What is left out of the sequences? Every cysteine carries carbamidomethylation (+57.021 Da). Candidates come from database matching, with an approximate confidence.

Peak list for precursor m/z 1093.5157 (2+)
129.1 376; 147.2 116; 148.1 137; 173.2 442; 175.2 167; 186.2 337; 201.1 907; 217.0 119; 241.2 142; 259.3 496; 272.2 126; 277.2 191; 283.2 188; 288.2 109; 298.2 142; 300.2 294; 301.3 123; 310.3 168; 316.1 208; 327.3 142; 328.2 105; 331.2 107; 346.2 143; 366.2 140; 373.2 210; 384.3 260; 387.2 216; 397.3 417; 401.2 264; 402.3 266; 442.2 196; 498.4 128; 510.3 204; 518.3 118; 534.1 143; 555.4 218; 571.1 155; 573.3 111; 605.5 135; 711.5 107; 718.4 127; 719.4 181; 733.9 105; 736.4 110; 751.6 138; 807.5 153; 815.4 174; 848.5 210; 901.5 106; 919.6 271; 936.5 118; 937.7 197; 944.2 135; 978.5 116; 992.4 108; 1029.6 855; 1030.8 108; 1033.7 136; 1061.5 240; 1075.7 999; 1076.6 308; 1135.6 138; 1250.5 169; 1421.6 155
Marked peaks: [(201.1, "b2"), (173.2, "a2"), (397.3, "y3"), (129.1, "y1-18"), (300.2, "b3"), (401.2, "b4"), (555.4, "b6-18"), (373.2, "a4"), (510.3, "y4"), (815.4, "y7"), (310.3, "y2"), (807.5, "y14(2+)"), (272.2, "a3"), (147.2, "y1"), (573.3, "b6")]
Proposed peptides:
#1 SIVTDGKPQTDNDTGM[+15.9949]ISYK: 0.99
PTMs: oxidation on M16
Theoretical neutral mass: 2185.0209 Da
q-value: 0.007
Measured neutral mass: 2185.017 Da

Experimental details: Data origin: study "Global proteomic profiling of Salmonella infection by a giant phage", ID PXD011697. Sample details: organism: Salmonella enterica serovar Typhimurium; material: cells; medium: M9CA medium with glucose. The digest was prepared with trypsin. Mass spectrometer: Orbitrap Fusion Lumos. Fragment m/z values are accurate only to about 0.5.